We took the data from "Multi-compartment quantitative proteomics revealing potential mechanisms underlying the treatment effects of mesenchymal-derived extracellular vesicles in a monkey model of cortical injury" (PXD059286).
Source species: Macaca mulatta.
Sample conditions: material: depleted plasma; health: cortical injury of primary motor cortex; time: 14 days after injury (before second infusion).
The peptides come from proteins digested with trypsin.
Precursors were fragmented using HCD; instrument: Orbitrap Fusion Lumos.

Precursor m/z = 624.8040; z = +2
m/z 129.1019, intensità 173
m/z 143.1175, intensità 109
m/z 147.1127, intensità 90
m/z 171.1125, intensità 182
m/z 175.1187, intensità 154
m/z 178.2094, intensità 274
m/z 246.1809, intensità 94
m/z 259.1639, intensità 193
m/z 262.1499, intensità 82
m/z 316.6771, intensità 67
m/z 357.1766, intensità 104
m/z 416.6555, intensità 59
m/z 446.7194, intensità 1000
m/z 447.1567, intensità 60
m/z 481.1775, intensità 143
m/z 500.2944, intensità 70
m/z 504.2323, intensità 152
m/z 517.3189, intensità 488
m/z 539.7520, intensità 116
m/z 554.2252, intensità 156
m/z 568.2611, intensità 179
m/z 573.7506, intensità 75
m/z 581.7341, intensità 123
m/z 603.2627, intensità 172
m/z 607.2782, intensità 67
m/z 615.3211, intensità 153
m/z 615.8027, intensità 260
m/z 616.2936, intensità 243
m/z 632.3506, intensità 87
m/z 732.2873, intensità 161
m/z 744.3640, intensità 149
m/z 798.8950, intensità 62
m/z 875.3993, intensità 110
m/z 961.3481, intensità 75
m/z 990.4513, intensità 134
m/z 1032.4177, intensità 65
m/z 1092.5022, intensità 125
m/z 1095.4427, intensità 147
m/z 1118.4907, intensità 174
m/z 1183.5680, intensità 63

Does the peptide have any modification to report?
No, there is none to report.

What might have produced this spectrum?
#1 LGADMEDVRSR	99%

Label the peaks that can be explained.
y1 +R: 175.1187
y2 +S: 262.1499
y4 +VR: 517.3189
y5 +D: 632.3506
y5^2: 316.6771
y7^2 +ME: 446.7194
y8^2 +D: 504.2323
y9^2 +A: 539.7520
y10^2 +G: 568.2611
b2 +LG: 171.1125
b4 +AD: 357.1766
b7 +MED: 732.2873
y4-NH3: 500.2944
y5-NH3: 615.3211
y6-NH3: 744.3640
y7-NH3: 875.3993
y10-NH3: 1118.4907
a2: 143.1175
parent-H2O^2: 615.8027
parent-NH3^2: 616.2936
int(ADME): 447.1567

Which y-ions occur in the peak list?
y1, y2, y4, y5, y7, y8, y9 and y10.

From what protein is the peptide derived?
Apolipoprotein E (APOE, Q28502), residues 122 to 132.

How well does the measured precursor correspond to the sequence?
Theory gives m/z 624.8037; the error is then +0.5 ppm.